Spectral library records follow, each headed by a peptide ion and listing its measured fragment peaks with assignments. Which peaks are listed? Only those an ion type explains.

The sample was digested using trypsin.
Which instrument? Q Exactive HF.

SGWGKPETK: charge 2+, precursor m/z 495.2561
70.066 7 immonium P
84.081 24 immonium K-NH3
101.108 2 immonium K
117.066 12 a2
129.102 63 y1-H2O
130.086 16 y1-NH3
145.061 18 b2
147.113 28 y1
159.092 100 immonium W
186.123 15 int GK
216.113 8 int GW-CO
226.155 6 int KP
227.104 6 int PE
230.150 9 y2-H2O
244.108 9 int GW
248.161 46 y2
321.185 5 y6-H2O^2
328.150 3 int PET
331.140 8 b3
388.161 9 b4
412.217 6 int GKPE
414.717 12 y7-NH3^2
423.228 25 y7^2
451.739 23 y8^2
456.244 6 y4-H2O
474.256 47 y4
486.254 9 parent-H2O^2
602.350 9 y5
641.361 10 y6-H2O
659.372 54 y6
742.350 6 b7
845.449 6 y7
Estimated confidence: secure

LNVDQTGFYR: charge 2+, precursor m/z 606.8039
84.045 2 immonium Q-NH3
86.097 100 immonium L/I
88.040 2 immonium D
101.071 5 immonium Q
120.081 6 immonium F
136.076 6 immonium Y
175.119 13 y1
186.124 17 int NV-CO
200.139 11 a2
211.108 17 b2-NH3
214.119 8 int NV
228.134 86 b2
244.093 2 int DQ
327.203 5 b3
329.144 1 int NVD
338.182 7 y2
425.202 4 b4-NH3
442.230 2 b4
485.252 2 y3
542.273 21 y4
598.293 2 parent-NH3^2
643.320 28 y5
753.372 5 y6-H2O
754.349 9 y6-NH3
771.377 34 y6
869.378 4 y7-NH3
886.405 68 y7
967.461 1 y8-H2O
985.474 53 y8
1081.504 2 y9-H2O
1082.486 4 y9-NH3
1099.516 23 y9
Estimated confidence: secure

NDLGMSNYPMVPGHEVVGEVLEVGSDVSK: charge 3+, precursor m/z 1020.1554
229.099 10 int PM
230.077 49 b2
328.168 12 int PMV
343.161 36 b3
400.182 28 b4
421.183 16 int PGHE
520.251 22 int PGHEV
531.219 7 b5
619.320 24 int PGHEVV
841.934 9 y16^2
878.331 13 b8-NH3
909.959 9 y18-H2O^2
918.971 100 y18^2
933.491 29 y9
968.505 15 y19^2
1032.559 14 y10
1082.552 68 y21^2
1161.600 10 y11
1164.089 17 y22^2
1205.504 6 b11-NH3
1218.622 52 y12
1221.112 10 y23^2
1264.627 26 y24^2
1317.691 33 y13
1330.149 6 y25^2
1330.656 12 y25^2 13C
1358.649 25 y26^2
1416.757 20 y14
1545.799 12 y15
1836.944 65 y18
Estimated confidence: secure

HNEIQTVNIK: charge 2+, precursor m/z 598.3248
84.081 7 immonium K-NH3
86.097 19 immonium L/I
87.056 2 immonium N
110.072 100 immonium H
129.102 20 y1-H2O
130.086 12 y1-NH3
147.113 29 y1
224.115 4 a2
235.084 7 b2-NH3
244.093 4 int NE
252.109 29 b2
260.197 9 y2
315.167 4 int TVN
353.169 4 b6-H2O^2
357.214 6 y3-NH3
362.173 6 b6^2
363.140 10 b3-H2O
374.239 18 y3
381.151 9 b3
402.705 6 b7-H2O^2
466.243 2 a4
473.309 5 y4
494.234 9 b4
516.261 17 b9-H2O^2
574.359 9 y5
589.319 6 parent-H2O^2
589.814 12 parent-NH3^2
622.291 10 b5
702.419 8 y6
705.330 9 b6-H2O
723.341 9 b6
804.400 6 b7-H2O
815.508 7 y7
822.413 10 b7
918.440 2 b8-H2O
919.422 4 b8-NH3
936.450 19 b8
944.541 13 y8
1031.522 2 b9-H2O
1049.542 2 b9
1058.581 25 y9
Estimated confidence: secure